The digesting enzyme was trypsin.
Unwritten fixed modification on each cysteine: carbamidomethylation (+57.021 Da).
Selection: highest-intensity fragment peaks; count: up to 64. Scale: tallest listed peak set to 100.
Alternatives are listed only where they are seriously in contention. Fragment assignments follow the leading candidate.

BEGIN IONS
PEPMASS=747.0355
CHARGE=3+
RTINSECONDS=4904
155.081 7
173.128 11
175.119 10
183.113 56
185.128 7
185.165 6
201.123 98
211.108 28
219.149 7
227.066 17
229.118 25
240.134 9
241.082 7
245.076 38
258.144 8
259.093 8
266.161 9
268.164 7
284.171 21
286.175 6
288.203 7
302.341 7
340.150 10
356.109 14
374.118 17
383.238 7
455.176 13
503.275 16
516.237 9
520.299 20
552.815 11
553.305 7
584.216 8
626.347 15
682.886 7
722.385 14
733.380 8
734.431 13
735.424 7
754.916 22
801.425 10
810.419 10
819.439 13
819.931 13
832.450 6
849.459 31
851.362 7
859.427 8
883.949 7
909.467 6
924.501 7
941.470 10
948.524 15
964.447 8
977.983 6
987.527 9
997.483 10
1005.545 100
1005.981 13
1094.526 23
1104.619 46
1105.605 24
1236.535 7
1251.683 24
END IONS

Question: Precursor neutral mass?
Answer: By the relation M = (m/z − 1.00728) × 3, M is 2238.085 Da.

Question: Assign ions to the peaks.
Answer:
a2: 201.123
b2-H2O: 211.108
internal ED-H2O: 227.066
b2: 229.118
internal GSL-H2O: 240.134
internal EE-H2O: 241.082
internal ED: 245.076
internal GSL: 258.144
internal EE: 259.093
y2-H2O: 266.161
y2: 284.171
b3-H2O: 340.150
internal EDE-H2O: 356.109
internal EDE: 374.118
y3: 383.238
b4-H2O: 455.176
y9^2+: 503.275
y4: 520.299
y10^2+: 552.815
b5-H2O: 584.216
y11^2+: 626.347
y12^2+: 682.886
y6: 734.431
y14^2+: 754.916
y15-H2O^2+: 810.419
y15^2+: 819.439
y7: 849.459
y16^2+: 883.949
y17^2+: 941.470
y8: 948.524
y9-H2O: 987.527
y18-NH3^2+: 997.483
y9: 1005.545
y18^2+: 1005.981
y10: 1104.619
y11: 1251.683

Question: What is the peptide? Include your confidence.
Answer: EVEDEEGSLFVGVDTIHVHK
Est. probability: 99%
Next best: none in contention

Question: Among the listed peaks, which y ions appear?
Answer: y2, y3, y4, y6, y7, y8, y9, y10, y11, y12, y14, y15, y16, y17 and y18.

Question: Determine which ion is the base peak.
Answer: m/z 1005.545 = y9; the last 9 residues (GVDTIHVHK), charge 1+.